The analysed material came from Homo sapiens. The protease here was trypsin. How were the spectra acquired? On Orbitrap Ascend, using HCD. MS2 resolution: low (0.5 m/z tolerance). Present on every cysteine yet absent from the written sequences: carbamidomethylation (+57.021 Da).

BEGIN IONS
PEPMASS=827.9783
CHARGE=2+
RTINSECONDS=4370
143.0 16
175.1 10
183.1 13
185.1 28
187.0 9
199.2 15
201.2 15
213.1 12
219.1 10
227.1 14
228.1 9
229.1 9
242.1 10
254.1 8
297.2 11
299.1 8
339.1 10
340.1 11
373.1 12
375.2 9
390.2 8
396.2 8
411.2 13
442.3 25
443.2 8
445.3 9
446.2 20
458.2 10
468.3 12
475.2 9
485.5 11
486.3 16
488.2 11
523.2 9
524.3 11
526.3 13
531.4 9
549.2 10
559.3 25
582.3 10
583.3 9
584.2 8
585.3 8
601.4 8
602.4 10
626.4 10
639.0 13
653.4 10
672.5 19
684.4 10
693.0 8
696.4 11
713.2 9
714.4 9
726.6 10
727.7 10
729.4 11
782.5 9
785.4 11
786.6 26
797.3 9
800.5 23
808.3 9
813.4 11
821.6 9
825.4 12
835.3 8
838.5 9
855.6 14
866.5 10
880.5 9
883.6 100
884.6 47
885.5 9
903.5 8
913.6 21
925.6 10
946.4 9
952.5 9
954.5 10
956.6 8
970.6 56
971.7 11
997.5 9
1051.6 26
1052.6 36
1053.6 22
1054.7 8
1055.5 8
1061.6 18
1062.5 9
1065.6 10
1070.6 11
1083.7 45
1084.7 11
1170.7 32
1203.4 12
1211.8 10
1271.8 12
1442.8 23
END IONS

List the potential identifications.
VLGNTSGLLQLLFNR[Label:13C(6)15N(4)] (prob. 98%)

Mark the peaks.
1083.7 y9; 1170.7 y10; 185.1 y1; 559.3 y4; 800.5 y6; 1442.8 y13; 913.6 y7; 446.2 y3; 672.5 y5; 855.6 b9; 468.3 b5-NH3; 213.1 b2; 1271.8 y11; 1084.7 y9 13C; 242.1 a3; 782.5 y6-H2O; 838.5 b9-NH3; 299.1 y2